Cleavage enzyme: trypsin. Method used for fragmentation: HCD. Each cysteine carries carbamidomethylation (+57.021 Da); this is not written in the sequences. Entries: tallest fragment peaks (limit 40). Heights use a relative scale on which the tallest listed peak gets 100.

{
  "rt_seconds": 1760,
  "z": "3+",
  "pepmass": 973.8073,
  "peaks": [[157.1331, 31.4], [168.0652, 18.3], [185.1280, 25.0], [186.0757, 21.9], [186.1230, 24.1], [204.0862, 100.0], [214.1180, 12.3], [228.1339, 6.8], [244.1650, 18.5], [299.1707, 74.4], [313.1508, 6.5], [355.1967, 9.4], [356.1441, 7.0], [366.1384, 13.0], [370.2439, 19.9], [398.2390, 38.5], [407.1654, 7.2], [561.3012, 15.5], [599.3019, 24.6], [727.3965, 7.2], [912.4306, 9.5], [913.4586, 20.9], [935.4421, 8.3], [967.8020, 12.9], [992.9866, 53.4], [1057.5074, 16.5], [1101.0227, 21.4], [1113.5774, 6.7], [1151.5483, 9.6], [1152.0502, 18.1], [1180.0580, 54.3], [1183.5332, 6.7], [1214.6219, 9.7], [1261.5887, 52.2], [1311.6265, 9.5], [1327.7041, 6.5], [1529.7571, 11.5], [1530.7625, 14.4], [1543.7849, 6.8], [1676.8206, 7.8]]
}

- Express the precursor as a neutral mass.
  2918.400 Da, the result of (m/z minus 1.00728) times 3.

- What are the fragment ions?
  244.1650 y2
599.3019 y5
727.3965 y6
913.4586 y8
1113.5774 y10
1214.6219 y11
1327.7041 y12
1543.7849 y14
992.9866 y18²⁺
1057.5074 y19²⁺
1101.0227 y20²⁺
1151.5483 y21²⁺
1180.0580 y22²⁺
1261.5887 y23²⁺
912.4306 y25³⁺
185.1280 b2
299.1707 b3
398.2390 b4
561.3012 b5
935.4421 b9
355.1967 y3-H2O
1152.0502 b22-H2O²⁺
157.1331 a2
370.2439 a4
967.8020 p-H2O³⁺
186.1230 int. NV-CO
214.1180 int. NV
228.1339 int. IN
313.1508 int. PSQ
356.1441 int. PEE

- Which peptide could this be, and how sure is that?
  AINVYGTSEPSQESELTTVGEKPEEPK [99%]